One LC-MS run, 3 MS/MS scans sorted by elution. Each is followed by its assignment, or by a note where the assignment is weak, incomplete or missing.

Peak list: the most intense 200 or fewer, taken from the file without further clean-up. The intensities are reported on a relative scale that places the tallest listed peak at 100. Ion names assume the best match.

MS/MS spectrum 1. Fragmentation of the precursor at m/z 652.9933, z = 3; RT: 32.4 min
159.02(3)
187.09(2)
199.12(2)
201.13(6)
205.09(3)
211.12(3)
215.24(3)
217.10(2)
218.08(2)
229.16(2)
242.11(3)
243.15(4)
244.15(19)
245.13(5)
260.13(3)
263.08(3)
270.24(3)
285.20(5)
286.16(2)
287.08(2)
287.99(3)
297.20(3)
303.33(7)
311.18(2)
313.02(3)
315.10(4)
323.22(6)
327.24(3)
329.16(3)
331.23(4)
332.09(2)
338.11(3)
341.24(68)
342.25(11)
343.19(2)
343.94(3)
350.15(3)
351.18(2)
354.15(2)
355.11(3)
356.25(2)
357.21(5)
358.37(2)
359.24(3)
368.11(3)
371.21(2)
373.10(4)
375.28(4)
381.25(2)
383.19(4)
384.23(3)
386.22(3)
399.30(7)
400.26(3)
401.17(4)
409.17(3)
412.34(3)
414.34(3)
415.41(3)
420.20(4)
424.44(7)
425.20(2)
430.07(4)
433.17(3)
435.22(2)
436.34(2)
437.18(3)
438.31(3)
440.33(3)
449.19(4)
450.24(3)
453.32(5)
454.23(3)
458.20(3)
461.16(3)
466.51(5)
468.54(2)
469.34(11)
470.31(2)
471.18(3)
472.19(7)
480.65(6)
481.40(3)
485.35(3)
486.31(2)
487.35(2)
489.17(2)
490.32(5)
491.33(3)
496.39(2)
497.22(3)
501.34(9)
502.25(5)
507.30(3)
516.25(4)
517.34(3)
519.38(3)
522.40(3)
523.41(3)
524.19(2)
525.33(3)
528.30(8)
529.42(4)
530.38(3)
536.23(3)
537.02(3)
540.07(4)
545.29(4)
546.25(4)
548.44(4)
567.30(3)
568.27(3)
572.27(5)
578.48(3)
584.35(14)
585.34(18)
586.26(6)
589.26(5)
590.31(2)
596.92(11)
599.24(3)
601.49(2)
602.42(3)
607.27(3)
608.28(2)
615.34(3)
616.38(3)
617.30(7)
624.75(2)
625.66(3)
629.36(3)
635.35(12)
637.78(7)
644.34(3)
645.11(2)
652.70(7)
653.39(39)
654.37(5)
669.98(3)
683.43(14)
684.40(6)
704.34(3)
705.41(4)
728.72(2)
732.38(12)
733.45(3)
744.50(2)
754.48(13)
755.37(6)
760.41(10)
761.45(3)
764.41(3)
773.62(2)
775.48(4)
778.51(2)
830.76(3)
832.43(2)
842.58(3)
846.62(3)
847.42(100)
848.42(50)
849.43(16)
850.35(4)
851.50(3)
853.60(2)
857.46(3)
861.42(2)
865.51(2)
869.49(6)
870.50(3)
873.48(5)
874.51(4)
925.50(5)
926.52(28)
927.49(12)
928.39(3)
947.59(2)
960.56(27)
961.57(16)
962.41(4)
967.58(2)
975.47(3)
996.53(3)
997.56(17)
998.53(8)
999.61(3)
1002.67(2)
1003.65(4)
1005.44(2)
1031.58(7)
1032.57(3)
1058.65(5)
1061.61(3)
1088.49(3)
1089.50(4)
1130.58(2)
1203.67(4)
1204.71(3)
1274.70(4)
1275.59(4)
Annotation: 244.15 -> y2, 270.24 -> b2, 341.24 -> y3, 399.30 -> b3, 412.34 -> y4, 469.34 -> y5, 470.31 -> y5 iso1, 528.30 -> b4, 584.35 -> y6, 585.34 -> b5, 586.26 -> b5 iso1, 683.43 -> y7, 684.40 -> y7 iso1, 732.38 -> b6, 733.45 -> b6 iso1, 754.48 -> y8, 755.37 -> y8 iso1, 847.42 -> b7, 848.42 -> b7 iso1, 869.49 -> y9, 870.50 -> y9 iso1, 926.52 -> y10, 927.49 -> y10 iso1, 960.56 -> b8, 961.57 -> b8 iso1, 997.56 -> y11, 998.53 -> y11 iso1, 1031.58 -> b9, 1032.57 -> b9 iso1, 1203.67 -> b11, 1204.71 -> b11 iso1, 1274.70 -> b12
Possible sequences:
1. RLEEGFDIAGN[Deamidated]AVDGAPPK [90%]
Modified residues: deamidation on N11
Chemical formula: C85H133N23O30
Theoretical neutral mass: 1955.9589 Da
Explained intensity: 44%

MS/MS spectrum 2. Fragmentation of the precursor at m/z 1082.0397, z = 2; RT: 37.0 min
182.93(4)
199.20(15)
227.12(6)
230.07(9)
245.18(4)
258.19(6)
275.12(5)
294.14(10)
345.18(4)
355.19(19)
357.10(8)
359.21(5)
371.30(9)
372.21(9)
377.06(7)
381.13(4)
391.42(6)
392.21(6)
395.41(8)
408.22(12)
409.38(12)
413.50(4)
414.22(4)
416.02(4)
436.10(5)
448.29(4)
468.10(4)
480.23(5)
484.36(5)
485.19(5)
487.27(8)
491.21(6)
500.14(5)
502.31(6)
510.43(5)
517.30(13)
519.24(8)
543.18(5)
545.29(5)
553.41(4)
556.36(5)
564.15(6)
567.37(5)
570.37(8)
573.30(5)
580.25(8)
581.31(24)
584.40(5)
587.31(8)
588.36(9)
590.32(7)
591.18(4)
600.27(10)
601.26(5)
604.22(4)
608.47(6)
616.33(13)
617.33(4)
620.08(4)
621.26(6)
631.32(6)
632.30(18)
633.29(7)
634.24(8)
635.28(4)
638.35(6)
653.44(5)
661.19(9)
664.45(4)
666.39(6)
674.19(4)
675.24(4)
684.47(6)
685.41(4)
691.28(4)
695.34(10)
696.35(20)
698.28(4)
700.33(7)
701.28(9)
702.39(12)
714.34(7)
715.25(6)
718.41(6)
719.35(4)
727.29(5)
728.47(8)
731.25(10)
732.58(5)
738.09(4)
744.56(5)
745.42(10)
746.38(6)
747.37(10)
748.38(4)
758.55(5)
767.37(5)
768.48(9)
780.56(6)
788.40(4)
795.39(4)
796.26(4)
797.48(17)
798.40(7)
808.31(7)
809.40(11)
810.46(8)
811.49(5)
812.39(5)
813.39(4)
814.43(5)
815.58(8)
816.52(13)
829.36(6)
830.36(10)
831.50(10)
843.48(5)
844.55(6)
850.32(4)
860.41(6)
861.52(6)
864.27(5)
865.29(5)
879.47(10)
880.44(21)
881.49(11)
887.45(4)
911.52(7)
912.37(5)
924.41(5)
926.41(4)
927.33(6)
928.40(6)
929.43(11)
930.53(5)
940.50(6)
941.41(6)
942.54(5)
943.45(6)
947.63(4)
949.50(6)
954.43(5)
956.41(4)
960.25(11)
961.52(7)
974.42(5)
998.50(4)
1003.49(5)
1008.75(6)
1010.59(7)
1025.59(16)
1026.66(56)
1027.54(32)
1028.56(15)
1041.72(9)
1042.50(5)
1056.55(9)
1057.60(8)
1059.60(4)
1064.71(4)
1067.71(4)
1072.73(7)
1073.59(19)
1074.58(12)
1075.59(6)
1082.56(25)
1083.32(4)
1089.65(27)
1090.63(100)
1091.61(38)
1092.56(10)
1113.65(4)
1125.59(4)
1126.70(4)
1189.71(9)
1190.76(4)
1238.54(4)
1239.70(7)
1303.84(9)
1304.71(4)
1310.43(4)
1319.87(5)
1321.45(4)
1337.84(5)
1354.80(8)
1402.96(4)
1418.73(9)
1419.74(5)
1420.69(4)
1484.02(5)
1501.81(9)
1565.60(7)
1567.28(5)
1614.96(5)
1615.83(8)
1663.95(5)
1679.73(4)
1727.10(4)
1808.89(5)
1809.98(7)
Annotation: 199.20 -> a2, 294.14 -> y2, 355.19 -> b3, 392.21 -> y3-17, 480.23 -> y4, 484.36 -> b4, 570.37 -> a5, 581.31 -> y5 or b5-17, 696.35 -> y6, 728.47 -> b6-17, 745.42 -> b6, 746.38 -> b6 iso1, 809.40 -> y7, 831.50 -> y15-18^2+, 843.48 -> b7-17, 860.41 -> b7, 880.44 -> y8, 881.49 -> y8 iso1, 956.41 -> b8-18, 974.42 -> b8, 1025.59 -> y18^2+, 1056.55 -> b9-17, 1057.60 -> b9-17 iso1, 1090.63 -> y10, 1091.61 -> y10 iso1, 1189.71 -> y11, 1190.76 -> y11 iso1, 1303.84 -> y12, 1304.71 -> y12 iso1, 1354.80 -> b12, 1418.73 -> y13, 1419.74 -> y13 iso1, 1808.89 -> y16
Possible sequences:
1. ILQENFDNVPIALDTAN[Deamidated]M[Oxidation]K [45%]
2. LLQENFDNVPIALDTAN[Deamidated]M[Oxidation]K [45%]
I/L variants: identical fragment masses.

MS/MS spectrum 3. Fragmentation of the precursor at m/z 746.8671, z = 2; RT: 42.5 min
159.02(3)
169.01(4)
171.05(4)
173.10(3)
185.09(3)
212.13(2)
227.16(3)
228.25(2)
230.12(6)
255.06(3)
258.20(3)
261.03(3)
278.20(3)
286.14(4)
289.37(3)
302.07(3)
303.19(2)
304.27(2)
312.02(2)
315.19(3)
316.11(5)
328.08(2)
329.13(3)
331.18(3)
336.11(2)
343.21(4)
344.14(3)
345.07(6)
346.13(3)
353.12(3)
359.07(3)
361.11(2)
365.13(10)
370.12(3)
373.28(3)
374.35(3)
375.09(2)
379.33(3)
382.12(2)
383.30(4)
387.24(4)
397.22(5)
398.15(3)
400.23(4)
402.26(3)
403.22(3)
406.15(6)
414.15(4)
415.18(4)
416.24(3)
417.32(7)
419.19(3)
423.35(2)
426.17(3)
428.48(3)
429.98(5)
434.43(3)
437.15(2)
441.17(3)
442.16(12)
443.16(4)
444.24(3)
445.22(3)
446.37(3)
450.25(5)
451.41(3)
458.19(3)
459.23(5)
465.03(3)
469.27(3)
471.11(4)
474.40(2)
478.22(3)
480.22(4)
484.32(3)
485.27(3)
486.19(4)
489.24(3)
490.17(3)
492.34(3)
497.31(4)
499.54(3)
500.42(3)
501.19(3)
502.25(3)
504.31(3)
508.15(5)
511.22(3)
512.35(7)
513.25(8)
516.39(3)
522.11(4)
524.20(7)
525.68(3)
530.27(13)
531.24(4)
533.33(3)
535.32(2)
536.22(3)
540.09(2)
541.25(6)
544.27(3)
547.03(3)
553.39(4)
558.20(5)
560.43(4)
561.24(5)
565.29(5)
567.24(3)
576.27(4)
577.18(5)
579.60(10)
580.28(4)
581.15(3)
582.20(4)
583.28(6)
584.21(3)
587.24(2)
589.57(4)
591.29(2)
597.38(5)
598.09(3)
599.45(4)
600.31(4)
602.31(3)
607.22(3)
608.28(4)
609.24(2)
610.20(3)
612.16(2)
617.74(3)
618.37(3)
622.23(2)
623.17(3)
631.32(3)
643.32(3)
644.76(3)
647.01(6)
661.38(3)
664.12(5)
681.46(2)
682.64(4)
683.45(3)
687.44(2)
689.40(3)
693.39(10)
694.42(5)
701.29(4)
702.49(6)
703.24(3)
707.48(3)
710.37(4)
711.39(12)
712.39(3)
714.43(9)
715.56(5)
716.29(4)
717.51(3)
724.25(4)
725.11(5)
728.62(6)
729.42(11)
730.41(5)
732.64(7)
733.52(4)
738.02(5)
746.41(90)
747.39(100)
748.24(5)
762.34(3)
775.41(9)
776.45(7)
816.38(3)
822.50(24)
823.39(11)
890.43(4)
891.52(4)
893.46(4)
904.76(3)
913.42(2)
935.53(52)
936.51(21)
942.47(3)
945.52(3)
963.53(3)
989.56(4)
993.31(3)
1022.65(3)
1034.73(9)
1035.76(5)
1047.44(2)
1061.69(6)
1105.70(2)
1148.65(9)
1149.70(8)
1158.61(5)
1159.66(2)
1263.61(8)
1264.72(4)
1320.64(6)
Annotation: 212.13 -> b2-18, 230.12 -> b2, 304.27 -> y2, 328.08 -> b3-17, 345.07 -> b3, 400.23 -> y3-17, 417.32 -> y3, 441.17 -> b4-18, 442.16 -> b4-17, 443.16 -> b4-17 iso1, 459.23 -> b4, 512.35 -> y4-18, 513.25 -> y4-17, 530.27 -> y4 or a5, 541.25 -> b5-17, 558.20 -> b5, 693.39 -> y5, 694.42 -> y5 iso1, 738.02 -> prec-18^2+, 822.50 -> y6, 823.39 -> y6 iso1, 935.53 -> y7, 936.51 -> y7 iso1, 963.53 -> b8, 1034.73 -> y8, 1035.76 -> y8 iso1, 1148.65 -> y9, 1263.61 -> y10, 1264.72 -> y10 iso1
Possible sequences:
1. NN[Deamidated]DNVIEYILER [70%]
2. N[Deamidated]NDNVIEYILER [30%]
The doubt is over which residue is modified.

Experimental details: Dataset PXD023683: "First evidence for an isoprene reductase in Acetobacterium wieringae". The sample: organism: enrichment culture (Acetobacterium wieringae and Comamonas sp.); material: cells; medium: H2/bicarbonate minimal medium; treatment: no isoprene; time: 10 days. Protease: trypsin. For these measurements the instrument was Orbitrap Fusion Lumos and fragmentation was done by HCD. Fragment masses are of low resolution, good to about 0.5 m/z.